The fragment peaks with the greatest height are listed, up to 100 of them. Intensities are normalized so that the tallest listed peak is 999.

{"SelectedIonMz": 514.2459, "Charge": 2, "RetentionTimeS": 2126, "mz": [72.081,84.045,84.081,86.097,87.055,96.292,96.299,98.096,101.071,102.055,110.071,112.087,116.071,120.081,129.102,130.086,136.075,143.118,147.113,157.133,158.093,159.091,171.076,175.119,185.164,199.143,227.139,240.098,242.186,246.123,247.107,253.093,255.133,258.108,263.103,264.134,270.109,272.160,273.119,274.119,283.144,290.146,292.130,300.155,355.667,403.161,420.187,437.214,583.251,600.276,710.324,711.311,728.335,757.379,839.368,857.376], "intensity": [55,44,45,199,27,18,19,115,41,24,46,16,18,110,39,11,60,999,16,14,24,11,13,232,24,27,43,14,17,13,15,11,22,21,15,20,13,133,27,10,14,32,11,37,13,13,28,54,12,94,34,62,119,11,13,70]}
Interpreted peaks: y1 (175.119), y2 (290.146), y3 (437.214), y4 (600.276), y5 (728.335), y6 (857.376), b2 (300.155), y1-17 (158.093), y2-17 (273.119), y3-17 (420.187), y4-17 (583.251), y4-17^2 (292.130), y5-18 (710.324), y5-17 (711.311), y5-18^2 (355.667), y6-18 (839.368), a1 (143.118), a2 (272.160), internal EQ-18 (240.098), internal EQ (258.108), internal FD (263.103), imm(E-18) (84.045), imm(L/I) (86.097), imm(Q) (101.071), imm(E) (102.055), imm(R-17) (112.087), imm(F) (120.081), imm(Y) (136.075)
Top hit: [+57.0215]-LEQYFDR
Probability correct: 90%
Modifications: carbamidomethylation on the N-terminus
Monoisotopic mass: 1026.4771 Da
Mass error: +0.2 ppm
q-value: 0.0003
Species: Escherichia coli
Measured neutral mass: 1026.477 Da
Order taken from the database: none

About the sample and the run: The sample analysed here came from Escherichia coli. Protein cleavage by trypsin. Fragmentation by HCD; spectra measured on Q Exactive.